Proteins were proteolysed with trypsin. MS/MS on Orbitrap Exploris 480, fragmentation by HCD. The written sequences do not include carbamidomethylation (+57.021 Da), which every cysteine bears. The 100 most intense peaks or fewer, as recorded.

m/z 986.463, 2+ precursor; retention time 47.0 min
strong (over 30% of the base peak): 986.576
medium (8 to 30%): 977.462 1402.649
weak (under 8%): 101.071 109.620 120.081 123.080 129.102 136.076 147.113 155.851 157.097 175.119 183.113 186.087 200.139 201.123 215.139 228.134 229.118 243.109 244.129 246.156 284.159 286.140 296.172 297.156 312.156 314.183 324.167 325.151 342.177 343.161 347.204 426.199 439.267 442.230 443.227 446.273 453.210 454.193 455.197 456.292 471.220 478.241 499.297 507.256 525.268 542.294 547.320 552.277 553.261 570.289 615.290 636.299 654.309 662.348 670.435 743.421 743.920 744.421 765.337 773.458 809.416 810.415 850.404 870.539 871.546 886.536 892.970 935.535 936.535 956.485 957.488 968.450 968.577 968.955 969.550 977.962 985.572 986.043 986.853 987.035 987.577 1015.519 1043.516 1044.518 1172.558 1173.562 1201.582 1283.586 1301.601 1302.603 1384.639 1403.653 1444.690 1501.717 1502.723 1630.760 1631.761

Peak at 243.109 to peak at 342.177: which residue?
gap=99.068; residue=valine (V); residue mass=99.068

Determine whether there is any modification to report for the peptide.
No, nothing to report.

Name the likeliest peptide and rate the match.
QGGVEVTEESFFDTVTAR [0.90]

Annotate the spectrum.
mz,ion
101.07,a1
120.08,imm F
129.10,int. GV-CO
157.10,int. GV
175.12,y1
183.11,int. VT-H2O
186.09,b2
201.12,int. VT
229.12,int. VE
243.11,b3
246.16,y2
286.14,int. GVE
314.18,a4
324.17,b4-H2O
325.15,b4-NH3
342.18,b4
343.16,int. GGVE
347.20,y3
443.23,a5
446.27,y4
453.21,b5-H2O
454.19,b5-NH3
455.20,b5-NH3 iso1
471.22,b5
542.29,a6
547.32,y5
552.28,b6-H2O
553.26,b6-NH3
570.29,b6
654.31,b7-NH3
662.35,y6
809.42,y7
810.42,y7 iso1
956.49,y8
957.49,y8 iso1
977.46,p-H2O 2+
977.96,p-H2O 2+ iso1
1043.52,y9
1044.52,y9 iso1
1172.56,y10
1173.56,y10 iso1
1283.59,y11-H2O
1301.60,y11
1302.60,y11 iso1
1384.64,y12-H2O
1402.65,y12
1403.65,y12 iso1
1501.72,y13
1502.72,y13 iso1
1630.76,y14
1631.76,y14 iso1

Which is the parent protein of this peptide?
Glycine dehydrogenase (decarboxylating) (gcvP, A0AB37X9D5, Streptomyces albidoflavus), residues 383 to 400.

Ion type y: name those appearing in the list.
y1, y2, y3, y4, y5, y6, y7, y8, y9, y10, y11, y12, y13 and y14.